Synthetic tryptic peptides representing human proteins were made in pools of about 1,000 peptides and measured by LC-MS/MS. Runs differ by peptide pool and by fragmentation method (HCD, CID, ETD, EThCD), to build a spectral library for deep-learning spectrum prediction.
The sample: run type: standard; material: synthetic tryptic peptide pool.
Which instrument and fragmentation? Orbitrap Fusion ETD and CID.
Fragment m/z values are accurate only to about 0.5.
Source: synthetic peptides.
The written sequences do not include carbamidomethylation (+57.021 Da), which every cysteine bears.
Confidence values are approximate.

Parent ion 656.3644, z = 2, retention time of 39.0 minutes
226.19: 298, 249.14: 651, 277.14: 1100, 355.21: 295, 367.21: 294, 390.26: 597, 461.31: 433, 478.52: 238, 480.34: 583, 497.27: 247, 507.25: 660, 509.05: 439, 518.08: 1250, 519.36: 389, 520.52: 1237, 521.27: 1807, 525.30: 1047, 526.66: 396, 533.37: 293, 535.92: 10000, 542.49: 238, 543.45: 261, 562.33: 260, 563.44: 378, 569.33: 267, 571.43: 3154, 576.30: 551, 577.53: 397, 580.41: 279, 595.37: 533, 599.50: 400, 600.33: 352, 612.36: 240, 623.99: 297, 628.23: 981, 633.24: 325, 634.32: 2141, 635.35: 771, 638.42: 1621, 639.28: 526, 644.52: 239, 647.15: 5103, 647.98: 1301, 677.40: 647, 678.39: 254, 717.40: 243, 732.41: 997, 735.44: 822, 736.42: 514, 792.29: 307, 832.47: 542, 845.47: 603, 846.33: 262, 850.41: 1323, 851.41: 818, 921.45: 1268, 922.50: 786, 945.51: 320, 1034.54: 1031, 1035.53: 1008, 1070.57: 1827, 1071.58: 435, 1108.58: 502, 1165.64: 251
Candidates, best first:
1. GLAPQIHDLYGK (good)
Molecular formula: C60H94N16O17; Theoretical neutral mass: 1310.6983 Da; Precursor error: +12.2 ppm; Explained intensity: 47%; Cleavages seen: 10 of 11; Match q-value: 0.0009; Precursor neutral mass: 1310.714 Da; Stretches of unproven order: P4-Q5
Annotated peaks: 367.21 is y3; 480.34 is y4; 535.92 is y9++; 563.44 is b6-NH3; 571.43 is y10++; 580.41 is b6; 595.37 is y5; 628.23 is y11++; 647.15 is p-H2O++; 717.40 is b7; 732.41 is y6; 832.47 is b8; 845.47 is y7; 846.33 is y7 isotope; 945.51 is b9; 1070.57 is y9; 1071.58 is y9 isotope; 1108.58 is b10; 1165.64 is b11